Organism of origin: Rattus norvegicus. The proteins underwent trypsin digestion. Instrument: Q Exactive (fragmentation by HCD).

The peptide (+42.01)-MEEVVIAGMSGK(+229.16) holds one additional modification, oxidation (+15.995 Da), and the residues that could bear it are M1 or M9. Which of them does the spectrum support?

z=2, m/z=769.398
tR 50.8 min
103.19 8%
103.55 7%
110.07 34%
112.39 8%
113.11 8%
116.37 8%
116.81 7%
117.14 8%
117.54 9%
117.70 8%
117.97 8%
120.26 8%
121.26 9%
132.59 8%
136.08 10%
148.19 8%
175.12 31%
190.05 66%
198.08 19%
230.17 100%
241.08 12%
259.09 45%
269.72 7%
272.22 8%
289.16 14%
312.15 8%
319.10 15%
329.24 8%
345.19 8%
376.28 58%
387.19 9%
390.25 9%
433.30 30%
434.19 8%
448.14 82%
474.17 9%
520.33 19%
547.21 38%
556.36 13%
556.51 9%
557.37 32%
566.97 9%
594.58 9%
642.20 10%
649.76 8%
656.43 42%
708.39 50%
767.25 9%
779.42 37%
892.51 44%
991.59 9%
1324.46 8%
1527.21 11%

Take b1+ at 190.05, b3+ at 448.14 and y5+ at 708.39: this evidence fits M1 and not M9. The site is M1, and the peptide is written (+42.01)-M(+15.99)EEVVIAGMSGK(+229.16).

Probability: 99%
Assignments: 190.05 [b1+], 230.17 [whole tag], 241.08 [int EE-H2O], 259.09 [int EE], 319.10 [b2+], 376.28 [y1+], 433.30 [y2+], 448.14 [b3+], 520.33 [y3+], 547.21 [b4+], 708.39 [y5+], 779.42 [y6+], 892.51 [y7+], 991.59 [y8+]